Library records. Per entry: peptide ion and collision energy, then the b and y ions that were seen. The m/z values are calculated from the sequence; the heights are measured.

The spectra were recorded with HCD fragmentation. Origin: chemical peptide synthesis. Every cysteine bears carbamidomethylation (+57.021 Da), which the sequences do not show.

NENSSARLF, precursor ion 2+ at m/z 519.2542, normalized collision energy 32
166.086	1000 (y_1)
244.093	2900 (b_2)
279.170	400 (y_2)
358.136	600 (b_3)
380.173	100 (b_7 2+)
435.271	1000 (y_3)
445.168	100 (b_4)
506.309	2600 (y_4)
593.341	3201 (y_5)
680.373	5000 (y_6)
759.338	400 (b_7)
794.416	10000 (y_7)
923.458	600 (y_8)

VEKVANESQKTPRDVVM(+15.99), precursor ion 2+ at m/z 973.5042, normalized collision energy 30
229.118	1538 (b_2)
357.213	3076 (b_3)
456.282	9229 (b_4)
527.319	4614 (b_5)
641.362	1538 (b_6)
732.371	10000 (y_6)
734.399	2307 (b_13 2+)
745.867	2307 (y_13 2+)
770.404	1538 (b_7)
791.913	2307 (b_14 2+)
795.401	1538 (y_14 2+)
833.419	8462 (y_7)
841.447	4614 (b_15 2+)
859.449	5386 (y_15 2+)
890.981	6924 (b_16 2+)
961.514	3845 (y_8)
1113.590	3845 (b_10)
1176.604	4614 (y_10)
1214.638	3845 (b_11)
1305.647	2307 (y_11)
1419.690	2307 (y_12)
1490.727	4614 (y_13)

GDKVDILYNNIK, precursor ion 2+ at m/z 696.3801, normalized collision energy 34
147.113	2300 (y_1)
173.056	200 (b_2)
260.197	1500 (y_2)
301.151	1899 (b_3)
374.240	2300 (y_3)
400.219	6802 (b_4)
488.283	4900 (y_4)
515.246	3000 (b_5)
610.356	1100 (y_10 2+)
628.330	2400 (b_6)
651.346	5400 (y_5)
741.414	1700 (b_7)
764.430	6001 (y_6)
877.514	3501 (y_7)
904.477	700 (b_8)
992.541	10000 (y_8)
1018.520	300 (b_9)
1091.609	4099 (y_9)
1132.563	700 (b_10)

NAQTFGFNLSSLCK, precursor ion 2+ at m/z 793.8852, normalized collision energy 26
147.113	700 (y_1)
186.087	2100 (b_2)
307.143	2400 (y_2)
314.146	4399 (b_3)
415.194	2300 (b_4)
420.228	900 (y_3)
507.260	2100 (y_4)
562.262	400 (b_5)
586.792	400 (y_10 2+)
594.292	3401 (y_5)
619.283	300 (b_6)
637.316	200 (y_11 2+)
701.345	1300 (y_12 2+)
707.376	1400 (y_6)
736.864	200 (y_13 2+)
766.352	300 (b_7)
821.419	3000 (y_7)
880.395	100 (b_8)
968.487	2400 (y_8)
993.479	300 (b_9)
1025.508	10000 (y_9)
1172.577	7900 (y_10)
1273.625	8701 (y_11)
1401.683	1100 (y_12)